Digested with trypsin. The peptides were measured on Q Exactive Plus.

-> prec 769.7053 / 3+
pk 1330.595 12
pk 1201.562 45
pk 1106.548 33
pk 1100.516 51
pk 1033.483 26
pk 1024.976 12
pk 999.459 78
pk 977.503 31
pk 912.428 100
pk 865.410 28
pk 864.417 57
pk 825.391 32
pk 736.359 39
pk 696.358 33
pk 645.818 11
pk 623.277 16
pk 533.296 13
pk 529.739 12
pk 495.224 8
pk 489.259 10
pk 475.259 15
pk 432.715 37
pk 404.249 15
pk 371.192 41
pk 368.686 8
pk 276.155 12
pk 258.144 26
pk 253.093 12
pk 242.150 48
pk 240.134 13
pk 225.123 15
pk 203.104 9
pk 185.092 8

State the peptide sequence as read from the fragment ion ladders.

The precursor at m/z 769.7053 with charge 3+ has a neutral mass of 2306.094 Da.

We read the y series from the C-terminus, starting from water plus a proton (19.018):
y2 276.155: +257.137 = perhaps E + K, or R + T (order unknown)
y3 404.249: +128.094 = K
y4 533.296: +129.047 = E
y5 696.358: +163.062 = Y
y6 825.391: +129.033 = E
y7 912.428: +87.037 = S
y8 999.459: +87.031 = S
y9 1100.516: +101.057 = T
y10 1201.562: +101.046 = T
y11 1330.595: +129.033 = E
Between the last y ion and the whole peptide (MH+): 976.51 = a gap that this step does not resolve

b ions: N-terminus first, starting mass one proton (1.007):
b2 242.150: +241.143 = perhaps L/I + Q (order unknown)
b3 371.192: +129.042 = E
b(n) 736.359: +365.167 = a gap that this step does not resolve
b(n) 864.417: +128.058 = Q
b(n) 977.503: +113.086 = L/I
b(n) 1106.548: +129.045 = E

These singly charged ions give only part of the sequence: [gap 241.143]E[gap 365.167]QLETTSSEYEK[gap 257.137]. Each L may be isoleucine.

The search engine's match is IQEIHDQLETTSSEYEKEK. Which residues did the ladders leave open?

241.143 Da is IQ, whose residues add up to 241.143.
365.167 Da is IHD, whose residues add up to 365.170.
257.137 Da is EK, whose residues add up to 257.138.
Total: 2306.091 Da calculated, 2306.094 Da from the precursor.

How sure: confident, 99%
Peaks accounted for: y2 276.16, y3 404.25, y4 533.30, y5 696.36, y6 825.39, y7 912.43, y8 999.46, y9 1100.52, y10 1201.56, y11 1330.60, y17++ 1033.48, b2 242.15, b3 371.19, b6 736.36, b6++ 368.69, b7 864.42, b7++ 432.72, b8 977.50, b8++ 489.26, b9 1106.55, y2-H2O 258.14, y17-NH3++ 1024.98, b2-NH3 225.12, b11-H2O++ 645.82, TT-H2O internal 185.09, TT internal 203.10, HD internal 253.09